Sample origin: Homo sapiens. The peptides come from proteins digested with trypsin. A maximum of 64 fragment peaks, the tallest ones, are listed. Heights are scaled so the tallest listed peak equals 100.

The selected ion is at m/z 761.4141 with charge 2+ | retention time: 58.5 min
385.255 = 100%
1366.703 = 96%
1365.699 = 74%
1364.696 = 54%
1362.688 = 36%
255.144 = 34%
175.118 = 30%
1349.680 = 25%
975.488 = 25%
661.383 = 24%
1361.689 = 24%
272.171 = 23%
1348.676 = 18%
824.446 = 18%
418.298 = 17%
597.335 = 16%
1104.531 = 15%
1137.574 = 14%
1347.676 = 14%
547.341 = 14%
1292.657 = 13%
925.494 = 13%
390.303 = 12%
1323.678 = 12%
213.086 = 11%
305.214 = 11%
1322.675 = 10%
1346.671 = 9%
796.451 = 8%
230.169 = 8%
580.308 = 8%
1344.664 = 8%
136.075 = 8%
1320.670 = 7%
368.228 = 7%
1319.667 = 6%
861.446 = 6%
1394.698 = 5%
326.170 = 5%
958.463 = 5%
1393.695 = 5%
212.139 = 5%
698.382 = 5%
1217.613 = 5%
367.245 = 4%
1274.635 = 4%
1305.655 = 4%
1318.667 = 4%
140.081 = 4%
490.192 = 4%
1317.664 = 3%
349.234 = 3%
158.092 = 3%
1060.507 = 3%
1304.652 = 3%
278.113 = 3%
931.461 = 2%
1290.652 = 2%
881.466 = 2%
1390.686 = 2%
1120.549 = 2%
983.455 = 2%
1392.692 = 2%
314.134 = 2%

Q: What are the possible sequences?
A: [+304.2071]-IENYTPDLPR
Confidence: very strong, 99%

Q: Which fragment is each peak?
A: {"175.118": "y1+", "272.171": "y2+", "385.255": "y3+", "597.335": "y5+", "698.382": "y6+", "861.446": "y7+", "975.488": "y8+", "1104.531": "y9+", "418.298": "b1+", "547.341": "b2+", "661.383": "b3+", "824.446": "b4+", "925.494": "b5+", "1137.574": "b7+", "158.092": "y1-NH3+", "255.144": "y2-NH3+", "367.245": "y3-H2O+", "368.228": "y3-NH3+", "580.308": "y5-NH3+", "958.463": "y8-NH3+", "1120.549": "b7-NH3+", "390.303": "a1+", "796.451": "a4+", "213.086": "internal-PD", "278.113": "internal-NY", "314.134": "internal-TPD", "326.170": "internal-PDL", "136.075": "immonium Y", "305.214": "whole tag"}

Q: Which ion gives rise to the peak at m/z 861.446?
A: At m/z 861.446: y7+, corresponding to the last 7 residues (YTPDLPR), charge 1+.